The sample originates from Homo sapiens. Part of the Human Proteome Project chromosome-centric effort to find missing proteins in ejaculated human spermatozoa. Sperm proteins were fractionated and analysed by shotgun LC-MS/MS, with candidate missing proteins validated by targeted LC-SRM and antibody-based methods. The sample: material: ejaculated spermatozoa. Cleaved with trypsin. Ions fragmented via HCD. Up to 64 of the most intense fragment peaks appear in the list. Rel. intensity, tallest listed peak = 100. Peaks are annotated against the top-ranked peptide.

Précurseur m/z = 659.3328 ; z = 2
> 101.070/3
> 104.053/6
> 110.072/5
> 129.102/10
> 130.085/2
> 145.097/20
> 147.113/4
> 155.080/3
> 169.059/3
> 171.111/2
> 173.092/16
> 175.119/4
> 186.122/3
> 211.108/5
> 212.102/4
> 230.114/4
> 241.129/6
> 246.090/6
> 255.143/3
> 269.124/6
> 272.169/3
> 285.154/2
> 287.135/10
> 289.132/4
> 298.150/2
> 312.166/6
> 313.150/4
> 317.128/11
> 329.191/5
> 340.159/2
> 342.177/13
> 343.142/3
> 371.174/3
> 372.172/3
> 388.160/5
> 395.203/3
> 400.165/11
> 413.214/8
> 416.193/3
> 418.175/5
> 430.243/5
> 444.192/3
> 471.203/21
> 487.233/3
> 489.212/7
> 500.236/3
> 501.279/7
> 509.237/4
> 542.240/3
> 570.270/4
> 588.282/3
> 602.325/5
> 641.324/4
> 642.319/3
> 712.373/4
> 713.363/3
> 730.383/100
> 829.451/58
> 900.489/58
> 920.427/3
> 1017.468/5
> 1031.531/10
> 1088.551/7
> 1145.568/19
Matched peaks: 175.119 is y1, 272.169 is y2, 329.191 is y3, 430.243 is y4, 501.279 is y5, 602.325 is y6, 730.383 is y8, 829.451 is y9, 900.489 is y10, 1031.531 is y11, 1088.551 is y12, 1145.568 is y13, 173.092 is b2, 230.114 is b3, 287.135 is b4, 418.175 is b5, 489.212 is b6, 588.282 is b7, 255.143 is y2-NH3, 312.166 is y3-NH3, 413.214 is y4-NH3, 642.319 is y7-NH3, 712.373 is y8-H2O, 713.363 is y8-NH3, 155.080 is b2-H2O, 212.102 is b3-H2O, 269.124 is b4-H2O, 400.165 is b5-H2O, 471.203 is b6-H2O, 570.270 is b7-H2O, 145.097 is a2, 171.111 is int AV, 246.090 is int GGM, 317.128 is int AGGM, 104.053 is imm M
Leading candidate: TAGGMAVAGTATGPR
Posterior probability: 99%
Alternatives: none close
Modified residues: none
Chemical formula: C53H92N18O19S
Calculated monoisotopic mass: 1316.6507 Da
Mass error: +0.3 ppm
Backbone bonds with an ion: 12 of 14
Source protein: Golgi-associated RAB2 interactor protein 3 (GARIN3, Q8TC56)
Location: 265-279
Species: Homo sapiens
Order not fixed by the main ion series: T1-A2, A8-G9